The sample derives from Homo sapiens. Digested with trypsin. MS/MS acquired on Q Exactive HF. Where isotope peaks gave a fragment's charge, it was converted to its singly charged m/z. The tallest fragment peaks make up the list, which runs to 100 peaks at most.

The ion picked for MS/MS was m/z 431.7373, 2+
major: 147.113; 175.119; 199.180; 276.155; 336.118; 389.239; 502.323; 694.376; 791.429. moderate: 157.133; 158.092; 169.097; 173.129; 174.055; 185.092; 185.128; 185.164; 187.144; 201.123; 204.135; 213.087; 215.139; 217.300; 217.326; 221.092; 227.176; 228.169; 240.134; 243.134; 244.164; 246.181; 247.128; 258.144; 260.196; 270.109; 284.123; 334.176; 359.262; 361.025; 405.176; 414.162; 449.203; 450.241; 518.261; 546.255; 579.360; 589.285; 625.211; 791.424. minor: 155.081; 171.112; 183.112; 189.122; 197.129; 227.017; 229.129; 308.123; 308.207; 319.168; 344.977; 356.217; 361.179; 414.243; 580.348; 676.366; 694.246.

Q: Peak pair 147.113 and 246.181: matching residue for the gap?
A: Gap 99.068: valine (V), residue mass 99.068.

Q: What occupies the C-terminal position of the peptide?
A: K, lysine.

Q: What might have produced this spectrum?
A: APDGYIVK
Probability: 0.99
Other contenders: n/a

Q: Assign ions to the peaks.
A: 147.113: y1 | 169.097: b2 | 228.169: y2-H2O | 246.181: y2 | 270.109: int. PDG | 284.123: b3 | 334.176: int. GYI | 336.118: int. DGY | 359.262: y3 | 449.203: int. DGYI | 546.255: int. PDGYI | 676.366: y6-H2O | 694.376: y6 | 791.429: y7

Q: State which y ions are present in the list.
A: y1, y2, y3, y6 and y7.

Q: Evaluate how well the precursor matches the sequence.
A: That is an error of +0.5 ppm, since the calculated m/z is 431.7371.